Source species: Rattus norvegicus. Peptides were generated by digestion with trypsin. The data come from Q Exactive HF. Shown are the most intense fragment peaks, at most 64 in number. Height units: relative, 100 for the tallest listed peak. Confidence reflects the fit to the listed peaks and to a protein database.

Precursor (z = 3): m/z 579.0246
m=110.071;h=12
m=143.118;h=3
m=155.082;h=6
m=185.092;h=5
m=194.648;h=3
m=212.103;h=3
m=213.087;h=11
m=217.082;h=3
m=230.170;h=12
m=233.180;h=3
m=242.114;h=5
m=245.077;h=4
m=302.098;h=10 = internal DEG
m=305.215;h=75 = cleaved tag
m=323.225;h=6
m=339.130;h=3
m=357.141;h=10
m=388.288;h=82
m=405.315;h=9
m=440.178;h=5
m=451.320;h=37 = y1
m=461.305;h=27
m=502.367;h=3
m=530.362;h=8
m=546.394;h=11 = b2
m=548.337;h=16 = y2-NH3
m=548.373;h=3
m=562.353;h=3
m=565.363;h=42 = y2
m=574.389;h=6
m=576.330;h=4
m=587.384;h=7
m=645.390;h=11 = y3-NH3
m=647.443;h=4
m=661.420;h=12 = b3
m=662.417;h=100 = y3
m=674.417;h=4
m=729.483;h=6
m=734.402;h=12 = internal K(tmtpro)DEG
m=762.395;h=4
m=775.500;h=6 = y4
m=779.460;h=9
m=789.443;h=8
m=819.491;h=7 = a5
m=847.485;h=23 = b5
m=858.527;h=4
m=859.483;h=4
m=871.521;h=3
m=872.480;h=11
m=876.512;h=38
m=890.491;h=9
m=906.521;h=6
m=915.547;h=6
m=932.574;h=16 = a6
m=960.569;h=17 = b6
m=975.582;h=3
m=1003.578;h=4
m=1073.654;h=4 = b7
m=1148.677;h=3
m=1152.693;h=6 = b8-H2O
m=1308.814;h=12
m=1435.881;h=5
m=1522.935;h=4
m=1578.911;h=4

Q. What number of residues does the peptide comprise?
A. Length: 10 residues.

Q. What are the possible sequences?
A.
  LK(tmtpro)DEGLLPNK(tmtpro) [99%]